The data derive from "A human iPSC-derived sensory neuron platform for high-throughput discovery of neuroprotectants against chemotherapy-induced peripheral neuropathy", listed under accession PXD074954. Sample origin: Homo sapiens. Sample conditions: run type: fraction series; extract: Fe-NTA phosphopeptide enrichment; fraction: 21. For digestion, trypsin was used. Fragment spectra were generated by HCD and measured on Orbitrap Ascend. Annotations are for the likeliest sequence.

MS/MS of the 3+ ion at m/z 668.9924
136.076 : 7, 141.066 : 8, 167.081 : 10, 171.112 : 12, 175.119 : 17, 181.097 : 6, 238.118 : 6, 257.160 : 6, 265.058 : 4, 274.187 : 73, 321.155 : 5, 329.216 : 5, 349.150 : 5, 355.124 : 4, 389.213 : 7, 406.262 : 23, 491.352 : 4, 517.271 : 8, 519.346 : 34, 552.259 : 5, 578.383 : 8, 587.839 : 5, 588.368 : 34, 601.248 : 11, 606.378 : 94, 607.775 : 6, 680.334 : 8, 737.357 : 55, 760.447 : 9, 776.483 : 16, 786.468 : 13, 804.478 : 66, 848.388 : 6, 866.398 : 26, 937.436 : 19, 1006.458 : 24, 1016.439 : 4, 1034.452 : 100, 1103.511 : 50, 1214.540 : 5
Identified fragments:
| m/z | ion |
|---|---|
| 175.119 | y1 +R |
| 274.187 | y2 +V |
| 389.213 | y3 +D |
| 517.271 | y4 +Q |
| 680.334 | y5 +Y |
| 737.357 | y6 +G |
| 866.398 | y7 +E |
| 937.436 | y8 +A |
| 601.248 | y10^2 +PS[+79.9663] |
| 406.262 | b1 +[+304.2071]-T |
| 519.346 | b2 +L |
| 606.378 | b3 +S |
| 804.478 | b5 +PT |
| 257.160 | y2-NH3 |
| 848.388 | y7-H2O |
| 1006.458 | y9-H3PO4 |
| 1103.511 | y10-H3PO4 |
| 552.259 | y10-H3PO4^2 |
| 588.368 | b3-H2O |
| 786.468 | b5-H2O |
| 491.352 | a2 |
| 578.383 | a3 |
| 776.483 | a5 |
| 265.058 | int. PS[+79.9663] |
| 349.150 | int. GYQ |
| 136.076 | imm. Y |
ID: [+304.2071]-TLSPTPS[+79.9663]AEGYQDVR
Confidence in the match: 99%
PTMs: a TMTpro tag on the N-terminus and phosphorylation on S7; Precursor error: +1.4 ppm; Matched intensity: 77%; Backbone bonds with an ion: 12 of 14; Protein match: Actin-binding LIM protein 1 (ABLIM1, O14639); Protein positions: 429-443; Organism: Homo sapiens; Stretches of unproven order: P4-T5, P6-S7